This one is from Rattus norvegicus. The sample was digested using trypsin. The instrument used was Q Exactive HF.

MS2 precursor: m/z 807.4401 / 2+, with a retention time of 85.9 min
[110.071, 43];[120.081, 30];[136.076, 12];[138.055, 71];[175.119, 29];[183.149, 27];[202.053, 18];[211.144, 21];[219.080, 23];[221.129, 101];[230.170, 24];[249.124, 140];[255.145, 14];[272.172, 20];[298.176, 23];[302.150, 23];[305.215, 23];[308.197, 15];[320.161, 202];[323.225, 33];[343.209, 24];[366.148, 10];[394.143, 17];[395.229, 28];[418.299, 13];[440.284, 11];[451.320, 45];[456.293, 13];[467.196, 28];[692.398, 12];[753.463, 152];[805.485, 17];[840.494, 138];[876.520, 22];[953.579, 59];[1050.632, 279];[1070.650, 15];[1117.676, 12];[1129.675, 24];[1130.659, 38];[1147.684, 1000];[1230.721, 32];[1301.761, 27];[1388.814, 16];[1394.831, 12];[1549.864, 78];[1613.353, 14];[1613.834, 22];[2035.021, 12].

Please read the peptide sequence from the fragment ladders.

Precursor neutral mass is 1612.866 Da (m/z 807.4401, charge state 2+).

Beginning at water plus a proton (19.018), read the y ions from the C-terminus:
y1 175.119: +156.101 = R
y2 272.172: +97.053 = P
y3 343.209: +71.037 = A
y4 456.293: +113.084 = L/I
y? 753.463: +297.170 = a gap, left open
y? 840.494: +87.031 = S
y? 953.579: +113.085 = L/I
y? 1050.632: +97.053 = P
y? 1147.684: +97.052 = P
Mass difference, last y ion to MH+: 466.19 = a gap, left open

b ions, from the N-terminus, starting at a proton (1.007):
b2 249.124: +248.117 = a gap (could be F + T, in either order)
b3 320.161: +71.037 = A
b4 467.196: +147.035 = M(+15.99)

The steps fix [248.117]AM(+15.99)PPLS[297.170]LAPR, where a mass stands for residues that they leave open. L stands for leucine or isoleucine, which have the same mass.

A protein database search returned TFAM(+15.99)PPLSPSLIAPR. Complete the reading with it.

TF weighs 248.116, for the gap of 248.117.
PSL weighs 297.169, for the gap of 297.170.
Peptide mass: 1612.865 Da (calculated).

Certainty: 0.99
Fragment assignments: immonium F = 120.081, y1+ = 175.119, internal PL-CO = 183.149, internal PL = 211.144, internal AM(+15.99) = 219.080, a2+ = 221.129, b2+ = 249.124, y2-NH3+ = 255.145, y2+ = 272.172, internal PLS = 298.176, b3-H2O+ = 302.150, internal PPL = 308.197, b3+ = 320.161, y3+ = 343.209, internal FAM(+15.99) = 366.148, internal PPLS = 395.229, y4+ = 456.293, b4+ = 467.196, y7+ = 753.463, y8+ = 840.494, y9+ = 953.579, y10+ = 1050.632, y11-H2O+ = 1129.675, y11-NH3+ = 1130.659, y11+ = 1147.684, y12-CH4SO+ = 1230.721, y13-CH4SO+ = 1301.761